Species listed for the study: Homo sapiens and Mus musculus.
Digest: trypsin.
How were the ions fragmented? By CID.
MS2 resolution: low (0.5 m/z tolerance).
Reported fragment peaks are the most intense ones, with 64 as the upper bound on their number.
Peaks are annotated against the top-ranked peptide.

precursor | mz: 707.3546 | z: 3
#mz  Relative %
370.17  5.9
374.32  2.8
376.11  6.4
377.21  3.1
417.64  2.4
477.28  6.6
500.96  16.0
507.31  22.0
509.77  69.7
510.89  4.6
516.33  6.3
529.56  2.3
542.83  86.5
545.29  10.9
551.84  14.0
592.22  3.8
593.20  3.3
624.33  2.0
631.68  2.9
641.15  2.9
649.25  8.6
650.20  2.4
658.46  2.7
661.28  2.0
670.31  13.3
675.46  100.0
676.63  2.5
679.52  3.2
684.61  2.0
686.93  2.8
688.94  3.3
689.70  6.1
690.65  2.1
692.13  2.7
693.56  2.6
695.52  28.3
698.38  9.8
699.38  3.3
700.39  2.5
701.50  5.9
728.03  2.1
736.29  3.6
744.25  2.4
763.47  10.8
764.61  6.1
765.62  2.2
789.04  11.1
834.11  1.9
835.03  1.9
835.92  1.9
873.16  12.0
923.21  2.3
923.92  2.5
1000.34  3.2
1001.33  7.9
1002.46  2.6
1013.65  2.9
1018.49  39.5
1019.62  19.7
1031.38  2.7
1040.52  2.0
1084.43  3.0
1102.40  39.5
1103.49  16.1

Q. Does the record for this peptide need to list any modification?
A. Yes. Mods: a TMT 6/10/11-plex tag on the N-terminus and a TMT 6/10/11-plex tag on K17.

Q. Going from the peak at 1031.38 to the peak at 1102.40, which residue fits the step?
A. Measured gap 71.02 versus residue mass 71.04: a match to alanine (A).

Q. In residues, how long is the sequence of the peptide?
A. It has 17 residues.

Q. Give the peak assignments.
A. 542.83: b(9)-H2O^2 | 509.77: y(8)^2 | 1018.49: y(8) | 1102.40: b(9) | 507.31: b(8)-H2O^2 | 1019.62: y(8) M+1 | 1103.49: b(9) M+1 | 500.96: y(8)-H2O^2 or y(8)-NH3^2 | 551.84: b(9)^2 | 670.31: b(12)-H2O^2 | 873.16: b(6) or b(16)^2 | 545.29: y(9)^2 | 763.47: y(5) | 649.25: y(4) | 477.28: y(2) | 376.11: y(1) | 764.61: y(5) M+1 | 592.22: y(3) | 688.94: y(12)^2 | 1031.38: b(8) | 744.25: b(5) | 650.20: y(4) M+1 | 624.33: y(11)^2

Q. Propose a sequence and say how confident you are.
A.
1. (+229.16)-QEAGEEGTAPSANGDTK(+229.16) (99%)

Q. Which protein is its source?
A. High mobility group nucleosome-binding domain-containing protein 3 (Hmgn3, Q9DCB1, Mus musculus), residues 68 to 84.

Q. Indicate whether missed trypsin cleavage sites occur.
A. Zero.

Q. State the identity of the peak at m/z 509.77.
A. The signal at m/z 509.77 is annotated y(8)^2: the last 8 residues (PSANGDTK), charge 2+.